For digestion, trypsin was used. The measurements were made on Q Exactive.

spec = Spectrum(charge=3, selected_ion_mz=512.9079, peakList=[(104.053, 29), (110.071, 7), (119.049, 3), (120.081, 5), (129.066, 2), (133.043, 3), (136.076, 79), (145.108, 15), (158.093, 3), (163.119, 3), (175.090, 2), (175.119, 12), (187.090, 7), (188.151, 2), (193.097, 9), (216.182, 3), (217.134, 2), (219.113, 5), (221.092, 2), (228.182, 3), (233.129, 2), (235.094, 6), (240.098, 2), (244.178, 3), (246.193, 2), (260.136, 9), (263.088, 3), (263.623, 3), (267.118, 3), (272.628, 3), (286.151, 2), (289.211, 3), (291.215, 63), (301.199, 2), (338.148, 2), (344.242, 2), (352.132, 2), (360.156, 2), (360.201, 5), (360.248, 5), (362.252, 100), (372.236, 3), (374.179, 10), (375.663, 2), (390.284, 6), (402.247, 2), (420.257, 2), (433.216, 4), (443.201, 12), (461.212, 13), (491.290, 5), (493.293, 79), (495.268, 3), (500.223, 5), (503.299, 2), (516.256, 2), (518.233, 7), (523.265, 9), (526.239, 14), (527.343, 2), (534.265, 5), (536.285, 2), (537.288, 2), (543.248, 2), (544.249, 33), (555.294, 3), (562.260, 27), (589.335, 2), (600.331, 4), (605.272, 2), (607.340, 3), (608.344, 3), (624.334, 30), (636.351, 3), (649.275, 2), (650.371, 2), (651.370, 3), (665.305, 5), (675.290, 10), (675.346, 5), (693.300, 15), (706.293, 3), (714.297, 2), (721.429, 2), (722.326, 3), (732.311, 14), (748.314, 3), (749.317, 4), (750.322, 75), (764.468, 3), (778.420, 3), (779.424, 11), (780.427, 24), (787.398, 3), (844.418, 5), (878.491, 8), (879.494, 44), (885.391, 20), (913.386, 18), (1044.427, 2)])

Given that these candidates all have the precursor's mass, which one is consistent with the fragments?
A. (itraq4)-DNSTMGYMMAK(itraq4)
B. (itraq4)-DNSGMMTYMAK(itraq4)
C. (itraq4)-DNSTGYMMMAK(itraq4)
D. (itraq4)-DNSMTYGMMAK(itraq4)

A, peptide (itraq4)-DNSTMGYMMAK(itraq4). Looking at matched b and y ions, we get 14 for A, 9 for B, 10 for C and 11 for D.

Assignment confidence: 0.99
Peak assignments: 362.252: y2; 493.293: y3; 136.076: Imm-Y; 750.322: b6; 291.215: y1; 544.249: b4-H2O; 624.334: y4; 104.053: Imm-M; 562.260: b4; 885.391: a7; 913.386: b7; 145.108: tag ion; 693.300: b5; 732.311: b6-H2O; 461.212: b3; 443.201: b3-H2O; 374.179: b2; 675.290: b5-H2O; 260.136: b1; 193.097: internal GY-CO; 235.094: internal MM-CO; 534.265: a4; 844.418: y6; 665.305: a5; 433.216: a3; 787.398: y5; 722.326: a6; 263.088: internal MM; 344.242: y2-H2O; 1044.427: b8; 352.132: internal MGY; 221.092: internal GY